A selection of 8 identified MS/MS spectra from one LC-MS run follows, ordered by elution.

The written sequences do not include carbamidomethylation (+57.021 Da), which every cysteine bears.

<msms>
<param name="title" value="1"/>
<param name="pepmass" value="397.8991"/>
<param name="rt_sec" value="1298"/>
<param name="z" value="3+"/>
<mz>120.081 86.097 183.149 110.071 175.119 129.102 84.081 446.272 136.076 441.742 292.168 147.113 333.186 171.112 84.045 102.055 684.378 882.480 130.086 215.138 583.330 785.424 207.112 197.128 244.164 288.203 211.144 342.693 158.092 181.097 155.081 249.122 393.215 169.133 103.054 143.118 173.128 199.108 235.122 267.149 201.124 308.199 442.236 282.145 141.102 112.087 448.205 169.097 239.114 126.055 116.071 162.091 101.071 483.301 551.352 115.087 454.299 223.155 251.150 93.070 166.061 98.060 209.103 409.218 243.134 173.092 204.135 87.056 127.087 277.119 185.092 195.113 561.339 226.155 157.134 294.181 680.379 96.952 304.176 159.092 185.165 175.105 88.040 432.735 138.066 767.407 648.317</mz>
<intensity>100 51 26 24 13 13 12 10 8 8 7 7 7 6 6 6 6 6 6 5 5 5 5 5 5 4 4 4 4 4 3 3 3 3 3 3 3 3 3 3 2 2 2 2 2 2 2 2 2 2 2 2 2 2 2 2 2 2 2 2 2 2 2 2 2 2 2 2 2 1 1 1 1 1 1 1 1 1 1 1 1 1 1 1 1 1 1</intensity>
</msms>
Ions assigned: y1 = 175.12, y3 = 333.19, y4 = 446.27, y5 = 583.33, y5(2+) = 292.17, y6 = 684.38, y6(2+) = 342.69, y7 = 785.42, y7(2+) = 393.22, y8 = 882.48, y8(2+) = 441.74, b2 = 197.13, y1-NH3 = 158.09, y8-H2O(2+) = 432.74, a2 = 169.13, internal PIP = 308.20, internal HLSA = 409.22, immonium L/I = 86.10, immonium H = 110.07, immonium R-NH3 = 112.09
Shortlist: {"VPIPTTHLSAR": 0.99}
Chemical formula: C53H90N16O15
Calculated mass: 1190.6772 Da
Precursor mass error: -1.4 ppm
Neutral mass: 1190.675 Da

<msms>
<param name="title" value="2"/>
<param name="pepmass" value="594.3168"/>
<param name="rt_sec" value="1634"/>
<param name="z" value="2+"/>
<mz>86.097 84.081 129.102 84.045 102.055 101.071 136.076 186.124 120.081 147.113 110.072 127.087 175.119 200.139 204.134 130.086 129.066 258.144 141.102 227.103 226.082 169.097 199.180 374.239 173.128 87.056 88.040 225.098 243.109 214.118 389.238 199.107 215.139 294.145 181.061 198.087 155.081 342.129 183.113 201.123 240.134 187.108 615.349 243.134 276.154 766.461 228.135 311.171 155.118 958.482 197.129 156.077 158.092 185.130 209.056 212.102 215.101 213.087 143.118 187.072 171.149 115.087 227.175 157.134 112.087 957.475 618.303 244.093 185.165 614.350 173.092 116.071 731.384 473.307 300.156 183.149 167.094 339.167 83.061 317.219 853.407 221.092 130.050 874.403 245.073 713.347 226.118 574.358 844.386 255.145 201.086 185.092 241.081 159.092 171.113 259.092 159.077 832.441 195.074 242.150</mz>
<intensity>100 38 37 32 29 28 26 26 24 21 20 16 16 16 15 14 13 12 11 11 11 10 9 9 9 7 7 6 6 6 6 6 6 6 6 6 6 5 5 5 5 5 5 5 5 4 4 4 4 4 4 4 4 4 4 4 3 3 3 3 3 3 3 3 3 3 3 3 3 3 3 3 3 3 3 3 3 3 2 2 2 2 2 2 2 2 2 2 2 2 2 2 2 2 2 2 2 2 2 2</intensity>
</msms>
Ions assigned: y1 = 147.11, y2 = 204.13, y3 = 317.22, y4 = 374.24, y5 = 473.31, y6 = 574.36, y8 = 832.44, b2 = 243.11, y1-H2O = 129.10, y1-NH3 = 130.09, y2-H2O = 186.12, y2-NH3 = 187.11, b2-H2O = 225.10, b2-NH3 = 226.08, b3-NH3 = 339.17, b8-H2O = 853.41, a1 = 101.07, internal GIG = 228.14, internal TVG-H2O = 240.13, internal TVG = 258.14, immonium E-H2O = 84.05, immonium K-NH3 = 84.08, immonium L/I = 86.10, immonium N = 87.06, immonium E = 102.06
Shortlist: {"QNIEETVGIGK": 0.99}
Chemical formula: C50H86N14O19
Calculated mass: 1186.6194 Da
Precursor mass error: -0.3 ppm
Neutral mass: 1186.619 Da

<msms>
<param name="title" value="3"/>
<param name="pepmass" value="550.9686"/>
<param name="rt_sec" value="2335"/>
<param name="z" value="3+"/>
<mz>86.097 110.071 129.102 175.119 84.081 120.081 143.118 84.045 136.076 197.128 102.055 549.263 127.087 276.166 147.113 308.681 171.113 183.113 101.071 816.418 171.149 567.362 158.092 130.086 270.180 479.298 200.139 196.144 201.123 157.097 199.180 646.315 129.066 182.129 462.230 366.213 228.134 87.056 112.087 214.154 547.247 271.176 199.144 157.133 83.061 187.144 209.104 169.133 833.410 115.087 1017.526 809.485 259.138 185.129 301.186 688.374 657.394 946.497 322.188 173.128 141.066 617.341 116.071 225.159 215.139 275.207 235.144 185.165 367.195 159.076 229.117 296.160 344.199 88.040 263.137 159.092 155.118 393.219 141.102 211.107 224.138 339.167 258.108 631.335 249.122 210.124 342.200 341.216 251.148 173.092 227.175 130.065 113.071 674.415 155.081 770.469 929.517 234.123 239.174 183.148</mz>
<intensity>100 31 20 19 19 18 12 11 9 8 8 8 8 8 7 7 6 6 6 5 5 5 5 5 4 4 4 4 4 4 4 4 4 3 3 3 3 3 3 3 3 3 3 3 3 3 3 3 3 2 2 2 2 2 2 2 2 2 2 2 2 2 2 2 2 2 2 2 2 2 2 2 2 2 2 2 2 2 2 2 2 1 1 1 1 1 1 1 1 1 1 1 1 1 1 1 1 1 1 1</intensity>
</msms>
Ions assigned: y1 = 175.12, y2 = 276.17, y4 = 462.23, y5 = 549.26, y8 = 833.41, y9 = 946.50, y10 = 1017.53, b14(2+) = 688.37, y1-NH3 = 158.09, y2-NH3 = 259.14, b2-H2O = 224.14, b3-NH3 = 296.16, b4-H2O = 366.21, b4-NH3 = 367.20, b5-H2O = 479.30, b6-NH3 = 617.34, b6-H2O(2+) = 308.68, b7-H2O(2+) = 344.20, a1 = 101.07, a2 = 214.15, internal LG-CO = 143.12, internal LA-CO = 157.13, internal LG = 171.11, internal IS-CO = 173.13, internal IS-H2O = 183.11, internal LA = 185.13, internal NI-CO = 200.14, internal IS = 201.12, internal HA = 209.10, internal NI = 228.13, internal LH = 251.15, internal ALH = 322.19, immonium E-H2O = 84.05, immonium L/I = 86.10, immonium N = 87.06, immonium E = 102.06, immonium H = 110.07, immonium R-NH3 = 112.09
Shortlist: {"QLAALHALGNISGETR": 0.90}
Chemical formula: C70H119N23O23
Calculated mass: 1649.8849 Da
Precursor mass error: -0.6 ppm
Neutral mass: 1649.884 Da

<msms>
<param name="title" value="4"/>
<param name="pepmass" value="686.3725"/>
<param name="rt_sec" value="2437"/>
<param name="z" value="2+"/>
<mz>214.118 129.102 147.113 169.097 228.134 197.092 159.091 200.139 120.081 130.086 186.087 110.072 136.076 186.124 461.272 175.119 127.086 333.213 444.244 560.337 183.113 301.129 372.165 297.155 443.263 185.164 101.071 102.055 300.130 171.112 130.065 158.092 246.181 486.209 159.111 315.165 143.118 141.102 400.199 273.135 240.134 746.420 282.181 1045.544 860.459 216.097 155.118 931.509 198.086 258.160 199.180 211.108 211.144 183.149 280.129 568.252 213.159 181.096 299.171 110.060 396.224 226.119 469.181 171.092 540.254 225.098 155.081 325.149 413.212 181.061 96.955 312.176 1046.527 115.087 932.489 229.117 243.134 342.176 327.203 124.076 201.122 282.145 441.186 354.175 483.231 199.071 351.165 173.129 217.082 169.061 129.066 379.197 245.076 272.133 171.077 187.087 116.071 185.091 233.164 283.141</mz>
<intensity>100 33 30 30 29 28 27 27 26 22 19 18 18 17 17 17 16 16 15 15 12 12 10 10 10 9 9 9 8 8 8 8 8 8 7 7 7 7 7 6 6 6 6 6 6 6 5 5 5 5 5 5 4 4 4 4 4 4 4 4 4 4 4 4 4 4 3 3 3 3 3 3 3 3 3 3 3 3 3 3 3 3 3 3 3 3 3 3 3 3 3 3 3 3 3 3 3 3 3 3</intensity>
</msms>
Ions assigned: y1 = 147.11, y2 = 246.18, y3 = 333.21, y4 = 461.27, y5 = 560.34, y6 = 746.42, y7 = 860.46, y9 = 1045.54, b2 = 214.12, b3 = 327.20, y1-H2O = 129.10, y1-NH3 = 130.09, y4-H2O = 443.26, y4-NH3 = 444.24, b2-NH3 = 197.09, a2 = 186.12, internal VQS-H2O = 297.16, internal INA = 299.17, internal NAN = 300.13, internal VQS = 315.17, internal NIN = 342.18, internal ANW = 372.17, internal NWV = 400.20, internal NINA = 413.21, internal NANW = 486.21, immonium Q = 101.07, immonium W = 159.09
Shortlist: {"VNINANWVQSVK": 0.99}
Chemical formula: C61H98N18O18
Calculated mass: 1370.7306 Da
Precursor mass error: -0.1 ppm
Neutral mass: 1370.730 Da

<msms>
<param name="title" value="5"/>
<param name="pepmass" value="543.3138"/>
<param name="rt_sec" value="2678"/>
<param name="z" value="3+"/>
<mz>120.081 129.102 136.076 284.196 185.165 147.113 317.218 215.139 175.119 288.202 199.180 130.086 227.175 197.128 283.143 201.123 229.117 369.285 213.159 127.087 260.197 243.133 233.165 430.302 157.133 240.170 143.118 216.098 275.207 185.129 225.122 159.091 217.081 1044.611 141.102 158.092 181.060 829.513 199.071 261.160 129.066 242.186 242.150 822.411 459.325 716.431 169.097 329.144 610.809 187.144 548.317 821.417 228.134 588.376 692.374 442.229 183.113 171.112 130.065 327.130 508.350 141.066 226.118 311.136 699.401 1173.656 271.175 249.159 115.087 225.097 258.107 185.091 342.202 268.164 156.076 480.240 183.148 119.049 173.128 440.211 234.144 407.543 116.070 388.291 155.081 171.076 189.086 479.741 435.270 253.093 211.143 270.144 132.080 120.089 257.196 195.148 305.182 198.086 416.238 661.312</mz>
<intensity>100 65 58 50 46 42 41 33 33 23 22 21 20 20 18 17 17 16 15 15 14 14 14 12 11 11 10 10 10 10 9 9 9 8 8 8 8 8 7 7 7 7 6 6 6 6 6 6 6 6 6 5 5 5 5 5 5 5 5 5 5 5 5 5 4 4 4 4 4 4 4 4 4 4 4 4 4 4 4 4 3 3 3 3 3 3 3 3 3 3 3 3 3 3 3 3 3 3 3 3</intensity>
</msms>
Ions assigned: y1 = 147.11, y2 = 275.21, y3 = 388.29, y4 = 459.33, y5 = 588.38, y6 = 716.43, y7 = 829.51, y9 = 1044.61, y10 = 1173.66, b2 = 213.16, b3 = 342.20, y1-H2O = 129.10, y1-NH3 = 130.09, y2-H2O = 257.20, y6-NH3 = 699.40, b2-H2O = 195.15, a2 = 185.17
Shortlist: {"IVELESQLQEALKK": 0.99}
Chemical formula: C72H126N18O24
Calculated mass: 1626.9192 Da
Precursor mass error: +0.2 ppm
Neutral mass: 1626.920 Da

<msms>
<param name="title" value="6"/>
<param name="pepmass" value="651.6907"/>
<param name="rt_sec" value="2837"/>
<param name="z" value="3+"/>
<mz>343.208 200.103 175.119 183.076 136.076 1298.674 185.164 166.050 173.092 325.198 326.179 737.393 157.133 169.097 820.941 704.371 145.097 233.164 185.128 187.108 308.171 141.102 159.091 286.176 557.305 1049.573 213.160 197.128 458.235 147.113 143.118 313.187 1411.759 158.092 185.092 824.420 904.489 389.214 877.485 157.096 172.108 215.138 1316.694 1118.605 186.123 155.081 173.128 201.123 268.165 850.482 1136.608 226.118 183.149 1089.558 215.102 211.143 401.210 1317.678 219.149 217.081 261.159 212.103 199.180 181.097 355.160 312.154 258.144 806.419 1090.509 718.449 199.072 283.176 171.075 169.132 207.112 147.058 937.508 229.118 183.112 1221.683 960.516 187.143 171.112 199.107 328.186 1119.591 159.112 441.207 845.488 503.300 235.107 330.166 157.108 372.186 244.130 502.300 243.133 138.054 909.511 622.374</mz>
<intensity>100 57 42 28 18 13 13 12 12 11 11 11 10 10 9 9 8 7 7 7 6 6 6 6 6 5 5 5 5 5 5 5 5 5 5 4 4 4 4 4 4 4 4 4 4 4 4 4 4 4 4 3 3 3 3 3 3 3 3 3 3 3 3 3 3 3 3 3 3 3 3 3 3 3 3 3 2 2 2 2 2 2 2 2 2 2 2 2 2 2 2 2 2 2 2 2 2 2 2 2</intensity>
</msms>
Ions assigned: y1 = 175.12, y3 = 343.21, y3(2+) = 172.11, y4 = 458.24, y5 = 557.31, y6 = 704.37, y8 = 904.49, y12 = 1316.69, y15(2+) = 820.94, y16(2+) = 877.49, b2 = 200.10, b3 = 313.19, b10 = 1049.57, b11 = 1136.61, y1-H2O = 157.11, y1-NH3 = 158.09, y3-H2O = 325.20, y3-NH3 = 326.18, y4-NH3 = 441.21, y12-H2O = 1298.67, b2-NH3 = 183.08, internal PA-CO = 141.10, internal PA = 169.10, internal PT-CO = 171.11, internal TV-CO = 173.13, internal PT-H2O = 181.10, internal TV-H2O = 183.11, internal LP-CO = 183.15, internal VD-CO = 187.11, internal PT = 199.11, internal TV = 201.12, internal LP = 211.14, internal VD = 215.10, internal LF-CO = 233.16, internal LF = 261.16, internal VDP = 312.15
Shortlist: {"AQLPARPTVDSLFVDPAR": 0.99}
Chemical formula: C87H141N25O26
Calculated mass: 1952.0480 Da
Precursor mass error: +1.2 ppm
Neutral mass: 1952.050 Da

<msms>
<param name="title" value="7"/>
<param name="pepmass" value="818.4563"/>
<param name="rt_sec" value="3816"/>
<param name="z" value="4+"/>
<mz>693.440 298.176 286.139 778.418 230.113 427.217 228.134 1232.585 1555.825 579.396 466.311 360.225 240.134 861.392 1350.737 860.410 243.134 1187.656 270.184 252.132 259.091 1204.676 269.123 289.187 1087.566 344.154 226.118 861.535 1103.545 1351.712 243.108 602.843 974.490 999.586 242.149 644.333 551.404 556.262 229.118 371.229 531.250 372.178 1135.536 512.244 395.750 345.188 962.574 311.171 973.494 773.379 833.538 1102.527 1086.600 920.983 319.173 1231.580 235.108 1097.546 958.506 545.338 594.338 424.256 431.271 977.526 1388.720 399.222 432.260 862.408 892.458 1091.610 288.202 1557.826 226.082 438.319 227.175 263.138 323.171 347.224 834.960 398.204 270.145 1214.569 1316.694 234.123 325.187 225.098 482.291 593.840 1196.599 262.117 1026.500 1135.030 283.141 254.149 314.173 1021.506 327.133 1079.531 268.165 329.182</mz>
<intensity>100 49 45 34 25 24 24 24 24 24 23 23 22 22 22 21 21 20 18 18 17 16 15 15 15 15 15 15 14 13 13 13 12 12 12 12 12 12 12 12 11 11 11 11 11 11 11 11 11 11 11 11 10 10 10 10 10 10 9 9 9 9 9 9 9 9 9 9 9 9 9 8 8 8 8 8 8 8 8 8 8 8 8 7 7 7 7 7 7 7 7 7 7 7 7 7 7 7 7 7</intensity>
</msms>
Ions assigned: y3 = 289.19, y4 = 360.23, y10 = 958.51, y11 = 1087.57, y13 = 1316.69, y16 = 1555.83, y16(2+) = 778.42, y17(2+) = 834.96, y19(2+) = 920.98, y20(2+) = 977.53, b4 = 466.31, b5 = 579.40, b6 = 693.44, b6(2+) = 347.22, b7(2+) = 395.75, b8 = 861.54, b8(2+) = 431.27, b9 = 962.57, b11 = 1204.68, b11(2+) = 602.84, b11-NH3 = 1187.66, b11-H2O(2+) = 593.84, b11-NH3(2+) = 594.34, a4 = 438.32, a5 = 551.40, a8 = 833.54, internal PAA = 240.13, internal AVA = 242.15, internal PAT-H2O = 252.13, internal PAT = 270.15, internal NPA = 283.14, internal IGD = 286.14, internal VDV = 314.17, internal INP = 325.19, internal TQN = 344.15, internal PATQ = 398.20, internal IIGD = 399.22, internal PVIN = 424.26, internal PATQN = 512.24
Shortlist: {"RIPVINPATQNIIGDIPAATKEDVDVAVAAAK": 0.99}
Chemical formula: C144H244N40O46
Calculated mass: 3269.7983 Da
Precursor mass error: -0.7 ppm
Neutral mass: 3269.796 Da

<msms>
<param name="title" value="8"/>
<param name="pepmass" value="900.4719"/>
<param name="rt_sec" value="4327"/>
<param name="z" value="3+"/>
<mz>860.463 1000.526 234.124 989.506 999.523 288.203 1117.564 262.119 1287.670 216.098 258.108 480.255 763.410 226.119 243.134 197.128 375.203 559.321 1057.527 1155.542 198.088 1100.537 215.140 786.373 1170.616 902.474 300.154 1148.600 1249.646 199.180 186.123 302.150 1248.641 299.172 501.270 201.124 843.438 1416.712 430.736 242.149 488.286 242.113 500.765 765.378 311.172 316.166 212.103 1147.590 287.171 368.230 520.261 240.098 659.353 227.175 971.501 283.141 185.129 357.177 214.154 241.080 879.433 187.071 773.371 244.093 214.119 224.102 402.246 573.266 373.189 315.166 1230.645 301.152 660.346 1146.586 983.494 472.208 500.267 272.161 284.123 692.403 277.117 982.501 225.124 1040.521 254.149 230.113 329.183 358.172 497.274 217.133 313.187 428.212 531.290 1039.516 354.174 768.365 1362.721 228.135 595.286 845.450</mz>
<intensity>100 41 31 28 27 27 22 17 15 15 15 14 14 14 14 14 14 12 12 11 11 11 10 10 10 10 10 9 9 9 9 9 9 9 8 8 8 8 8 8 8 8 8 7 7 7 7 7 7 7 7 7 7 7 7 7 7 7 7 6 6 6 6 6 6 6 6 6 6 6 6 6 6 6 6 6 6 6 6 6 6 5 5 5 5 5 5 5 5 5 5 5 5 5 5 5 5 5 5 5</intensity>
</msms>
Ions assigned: y2 = 288.20, y4 = 488.29, y5 = 559.32, y7 = 763.41, y8 = 860.46, y8(2+) = 430.74, y9 = 989.51, y10 = 1117.56, y11 = 1230.65, y12 = 1287.67, y13 = 1416.71, b3 = 216.10, b4 = 315.17, b8 = 573.27, b10 = 786.37, b13 = 1057.53, b14 = 1170.62, y8-NH3 = 843.44, y9-H2O = 971.50, y10-NH3 = 1100.54, b3-H2O = 198.09, b5-H2O = 354.17, b10-H2O = 768.37, b12-H2O = 982.50, b13-H2O = 1039.52, a4 = 287.17, internal GVG = 214.12, internal LTG-H2O = 254.15, internal LTG = 272.16, internal SNV-H2O = 283.14, internal EPG = 284.12, internal GLQ = 299.17, internal IEG = 300.15, internal SNV = 301.15, internal PGF = 302.15, internal GSNV = 358.17, internal PGFA = 373.19, internal EGLQ = 428.21, b13-H2O isotope = 1040.52
Shortlist: {"ASGVGGGSNVLTGLIEGLQEPGFAAELR": 0.99}
Chemical formula: C117H191N33O40
Calculated mass: 2698.3926 Da
Precursor mass error: +0.5 ppm
Neutral mass: 2698.394 Da

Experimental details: Protease: trypsin. Fragmentation used: HCD.